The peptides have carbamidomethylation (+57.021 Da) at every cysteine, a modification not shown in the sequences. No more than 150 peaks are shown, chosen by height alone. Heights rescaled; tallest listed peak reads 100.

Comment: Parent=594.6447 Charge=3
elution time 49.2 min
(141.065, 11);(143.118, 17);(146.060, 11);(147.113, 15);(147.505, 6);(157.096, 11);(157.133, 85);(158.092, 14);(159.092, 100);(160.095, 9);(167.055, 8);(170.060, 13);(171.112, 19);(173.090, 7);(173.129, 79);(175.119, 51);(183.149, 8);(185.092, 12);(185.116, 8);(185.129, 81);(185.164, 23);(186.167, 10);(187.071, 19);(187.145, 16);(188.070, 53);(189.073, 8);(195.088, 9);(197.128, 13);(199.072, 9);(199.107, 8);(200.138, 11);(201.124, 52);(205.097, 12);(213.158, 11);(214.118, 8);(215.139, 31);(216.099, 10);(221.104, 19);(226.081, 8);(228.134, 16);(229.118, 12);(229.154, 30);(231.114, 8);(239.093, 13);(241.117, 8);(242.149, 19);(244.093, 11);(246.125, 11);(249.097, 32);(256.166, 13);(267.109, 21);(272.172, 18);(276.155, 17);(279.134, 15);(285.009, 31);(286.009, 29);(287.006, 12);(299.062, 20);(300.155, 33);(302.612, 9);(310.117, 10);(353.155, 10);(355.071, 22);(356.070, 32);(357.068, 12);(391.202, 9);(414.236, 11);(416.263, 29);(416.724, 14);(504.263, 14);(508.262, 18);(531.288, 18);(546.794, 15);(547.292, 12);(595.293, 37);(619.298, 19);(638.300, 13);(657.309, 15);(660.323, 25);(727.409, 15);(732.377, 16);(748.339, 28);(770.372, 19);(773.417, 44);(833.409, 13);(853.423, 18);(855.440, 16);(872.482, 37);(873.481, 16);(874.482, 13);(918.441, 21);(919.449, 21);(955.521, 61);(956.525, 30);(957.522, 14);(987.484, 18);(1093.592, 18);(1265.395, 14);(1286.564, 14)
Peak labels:
157.133	a2
185.129	b2
955.521	y8-CH4SO
175.119	y1
773.417	y6
872.482	y7
956.525	y8-CH4SO isotope
416.263	y3
660.323	y5
242.149	int ALG
531.288	y4
873.481	y7 isotope
957.522	y8-CH4SO 2nd isotope
158.092	y1-NH3
256.166	b3
874.482	y7 2nd isotope
Top hit: ALALGAEHM(ox)VIEDLQR
Conf.: firm
Theoretical neutral mass: 1780.9142 Da
Explained intensity: 27%
Measured neutral mass: 1780.912 Da
Residues the ladder does not order: A1-L2, L4-M9, L14-Q15

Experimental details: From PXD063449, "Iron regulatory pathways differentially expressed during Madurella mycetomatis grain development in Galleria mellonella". The sample was taken from Madurella mycetomatis. Recorded for this sample: strain: MM55; material: mycelia; treatment: iron limitation; time: 7 days; medium: iron-deplete yeast nitrogen base with glucose and glutamine, pH 6.5; extract: SDS lysate, FASP tryptic digest. Cleavage enzyme: trypsin. Instrument: Q Exactive; fragmentation: HCD.